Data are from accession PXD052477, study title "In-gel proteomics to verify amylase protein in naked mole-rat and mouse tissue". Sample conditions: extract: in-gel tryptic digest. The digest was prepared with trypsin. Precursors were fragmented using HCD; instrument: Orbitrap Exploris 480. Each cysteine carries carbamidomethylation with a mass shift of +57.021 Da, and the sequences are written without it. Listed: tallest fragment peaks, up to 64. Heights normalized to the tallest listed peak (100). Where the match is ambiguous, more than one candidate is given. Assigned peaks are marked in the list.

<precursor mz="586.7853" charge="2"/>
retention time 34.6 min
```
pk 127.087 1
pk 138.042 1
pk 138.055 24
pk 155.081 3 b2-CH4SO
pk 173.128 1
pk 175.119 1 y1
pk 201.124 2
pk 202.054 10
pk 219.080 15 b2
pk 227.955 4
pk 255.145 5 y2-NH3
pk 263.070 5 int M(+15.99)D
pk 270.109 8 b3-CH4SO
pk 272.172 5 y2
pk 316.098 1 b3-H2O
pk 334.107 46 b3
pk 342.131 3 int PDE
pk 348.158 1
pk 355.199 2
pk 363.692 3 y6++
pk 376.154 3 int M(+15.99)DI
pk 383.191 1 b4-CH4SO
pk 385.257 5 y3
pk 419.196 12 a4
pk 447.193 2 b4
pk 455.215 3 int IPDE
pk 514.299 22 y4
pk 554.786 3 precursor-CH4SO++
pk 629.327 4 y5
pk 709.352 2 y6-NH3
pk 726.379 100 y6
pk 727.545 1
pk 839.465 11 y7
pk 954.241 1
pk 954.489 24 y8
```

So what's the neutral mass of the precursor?
Result 1171.556 Da; calc: (m/z − 1.00728) × 2.

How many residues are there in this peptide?
Length: 10 residues.

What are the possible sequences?
AM(+15.99)DIPDELPR
Posterior probability: 0.99

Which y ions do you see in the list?
y1, y2, y3, y4, y5, y6, y7 and y8.